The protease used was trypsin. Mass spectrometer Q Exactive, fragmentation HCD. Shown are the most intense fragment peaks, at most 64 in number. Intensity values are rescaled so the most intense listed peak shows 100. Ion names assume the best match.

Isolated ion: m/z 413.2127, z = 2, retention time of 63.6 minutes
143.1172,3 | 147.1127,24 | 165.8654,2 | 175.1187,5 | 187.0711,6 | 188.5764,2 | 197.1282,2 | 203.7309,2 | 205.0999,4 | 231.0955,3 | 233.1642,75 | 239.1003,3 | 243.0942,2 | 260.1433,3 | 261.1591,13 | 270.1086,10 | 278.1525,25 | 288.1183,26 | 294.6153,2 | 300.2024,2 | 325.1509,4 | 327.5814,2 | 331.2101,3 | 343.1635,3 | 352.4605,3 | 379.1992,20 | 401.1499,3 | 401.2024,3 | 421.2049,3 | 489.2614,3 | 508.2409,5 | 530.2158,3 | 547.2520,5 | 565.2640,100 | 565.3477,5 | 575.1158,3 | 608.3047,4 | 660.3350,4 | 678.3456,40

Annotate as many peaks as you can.
147.1127 y1 +K; 278.1525 y2 +M; 379.1992 y3 +T; 508.2409 y4 +E; 565.2640 y5 +G; 678.3456 y6 +L; 261.1591 b2 +FL; 260.1433 y2-H2O; 547.2520 y5-H2O; 660.3350 y6-H2O; 233.1642 a2; 187.0711 internal GE; 231.0955 internal ET; 270.1086 internal GET-H2O; 288.1183 internal GET; 401.2024 internal LGET

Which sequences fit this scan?
FLGETMK (99%)